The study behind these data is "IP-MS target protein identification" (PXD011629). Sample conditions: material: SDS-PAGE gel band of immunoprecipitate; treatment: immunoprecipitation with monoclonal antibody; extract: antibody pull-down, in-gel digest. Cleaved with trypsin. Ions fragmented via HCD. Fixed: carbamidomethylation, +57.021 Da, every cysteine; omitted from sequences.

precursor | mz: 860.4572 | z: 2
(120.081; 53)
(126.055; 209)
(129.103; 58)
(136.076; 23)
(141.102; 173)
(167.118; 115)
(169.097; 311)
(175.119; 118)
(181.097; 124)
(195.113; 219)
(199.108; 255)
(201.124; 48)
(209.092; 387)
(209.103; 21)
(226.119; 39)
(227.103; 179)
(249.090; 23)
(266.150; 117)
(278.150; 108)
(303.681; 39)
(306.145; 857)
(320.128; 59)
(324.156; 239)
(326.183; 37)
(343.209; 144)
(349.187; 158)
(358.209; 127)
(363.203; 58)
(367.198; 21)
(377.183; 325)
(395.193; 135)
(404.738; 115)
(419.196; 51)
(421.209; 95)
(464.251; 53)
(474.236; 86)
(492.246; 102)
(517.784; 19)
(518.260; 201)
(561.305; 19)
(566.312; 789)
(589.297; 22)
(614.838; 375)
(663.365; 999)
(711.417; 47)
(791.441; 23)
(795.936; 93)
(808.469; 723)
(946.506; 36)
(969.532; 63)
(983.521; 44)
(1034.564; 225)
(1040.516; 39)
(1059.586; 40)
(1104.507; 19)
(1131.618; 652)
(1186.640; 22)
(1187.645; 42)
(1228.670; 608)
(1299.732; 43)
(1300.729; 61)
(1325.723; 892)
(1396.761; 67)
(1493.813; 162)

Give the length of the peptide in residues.
Residues: 17.

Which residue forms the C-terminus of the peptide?
The residue is arginine (R).

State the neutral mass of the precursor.
1718.900 Da; that is (m/z − 1.00728) times 2.

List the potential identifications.
1. EPPAPPPPEPPTGLPAR (99%)

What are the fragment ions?
  175.119 y1
  343.209 y3
  711.417 y7
  808.469 y8
  404.738 y8^2
  1034.564 y10
  517.784 y10^2
  1131.618 y11
  566.312 y11^2
  1228.670 y12
  614.838 y12^2
  1325.723 y13
  663.365 y13^2
  1396.761 y14
  1493.813 y15
  795.936 y16^2
  227.103 b2
  324.156 b3
  395.193 b4
  492.246 b5
  589.297 b6
  326.183 y3-17
  791.441 y8-17
  209.092 b2-18
  306.145 b3-18
  377.183 b4-18
  474.236 b5-18
  199.108 a2
  367.198 a4
  464.251 a5
  561.305 a6
  141.102 internal PA-28
  167.118 internal PP-28
  169.097 internal PA
  195.113 internal PP
  266.150 internal PPA
  363.203 internal PPAP
  421.209 internal PPPE
  518.260 internal PPPPE